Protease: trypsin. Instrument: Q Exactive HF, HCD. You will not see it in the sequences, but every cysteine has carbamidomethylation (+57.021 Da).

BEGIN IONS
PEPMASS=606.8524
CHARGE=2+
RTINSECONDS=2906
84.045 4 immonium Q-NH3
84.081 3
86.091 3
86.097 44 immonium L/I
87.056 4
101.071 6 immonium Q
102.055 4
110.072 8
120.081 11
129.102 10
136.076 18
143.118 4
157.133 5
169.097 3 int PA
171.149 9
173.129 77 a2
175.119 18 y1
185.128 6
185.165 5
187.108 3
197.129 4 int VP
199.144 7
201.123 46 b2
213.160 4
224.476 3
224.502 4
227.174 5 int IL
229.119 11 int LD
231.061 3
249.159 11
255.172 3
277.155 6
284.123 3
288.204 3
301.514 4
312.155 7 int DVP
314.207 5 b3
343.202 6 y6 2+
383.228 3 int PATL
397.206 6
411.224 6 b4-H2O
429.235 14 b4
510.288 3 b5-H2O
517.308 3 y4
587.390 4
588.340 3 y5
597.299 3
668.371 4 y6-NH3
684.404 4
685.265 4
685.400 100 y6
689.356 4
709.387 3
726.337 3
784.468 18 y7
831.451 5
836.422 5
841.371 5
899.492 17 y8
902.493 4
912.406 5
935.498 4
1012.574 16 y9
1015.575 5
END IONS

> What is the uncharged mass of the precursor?
Subtract 1.00728 from the m/z and multiply the result by 2: 1211.690 Da.

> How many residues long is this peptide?
Residue count: 11.

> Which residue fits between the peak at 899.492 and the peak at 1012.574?
They sit 113.082 apart, and that matches leucine or isoleucine (L/I) (residue mass 113.084).

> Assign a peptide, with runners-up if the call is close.
SILDVPATLQR (confidence 0.99)
Probably mixed in: LAGGVPVDVVADETTGYR [z=3] - b2 185.128, y5 597.299, b8 709.387, y6 726.337, y7 841.371, y8 912.406